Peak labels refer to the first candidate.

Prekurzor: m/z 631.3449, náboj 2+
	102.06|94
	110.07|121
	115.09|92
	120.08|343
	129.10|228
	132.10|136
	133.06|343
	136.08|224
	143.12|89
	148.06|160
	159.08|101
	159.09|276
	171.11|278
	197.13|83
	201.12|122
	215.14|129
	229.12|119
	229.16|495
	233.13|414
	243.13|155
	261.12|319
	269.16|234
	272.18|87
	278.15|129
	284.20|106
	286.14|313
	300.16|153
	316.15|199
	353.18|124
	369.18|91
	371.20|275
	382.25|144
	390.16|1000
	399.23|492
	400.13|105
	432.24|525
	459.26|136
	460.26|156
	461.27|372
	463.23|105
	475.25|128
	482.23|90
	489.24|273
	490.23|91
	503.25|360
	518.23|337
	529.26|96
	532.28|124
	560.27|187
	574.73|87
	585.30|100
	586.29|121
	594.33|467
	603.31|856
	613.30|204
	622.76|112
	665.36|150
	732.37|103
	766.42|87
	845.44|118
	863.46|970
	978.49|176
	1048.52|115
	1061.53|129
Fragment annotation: y(1) 132.10, y(2) 269.16, y(3) 382.25, y(5) 594.33, y(6) 665.36, y(7) 766.42, y(8) 863.46, y(8)^2+ 432.24, y(9) 978.49, b(2) 171.11, b(3) 284.20, b(4) 399.23, y(8)-H2O 845.44, a(2) 143.12, GLD internal 286.14, PDIH internal 463.23, H immonium 110.07
Leading candidate: LGLDPTAPDIHL (confident, 99%)
PTMs: none
Formula: C57H92N14O18
Precursor mass error: +3.0 ppm
Matched intensity: 31%
Cleavages seen: 9 of 11
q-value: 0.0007
Measured neutral mass: 1260.675 Da

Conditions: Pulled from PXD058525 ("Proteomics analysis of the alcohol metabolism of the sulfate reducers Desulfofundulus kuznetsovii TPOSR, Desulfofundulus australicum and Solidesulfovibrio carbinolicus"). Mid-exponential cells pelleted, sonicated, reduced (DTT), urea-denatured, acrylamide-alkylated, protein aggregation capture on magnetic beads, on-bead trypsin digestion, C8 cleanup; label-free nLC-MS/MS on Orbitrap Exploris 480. Digestion enzyme: trypsin. Instrument = Orbitrap Exploris 480; fragmentation = HCD.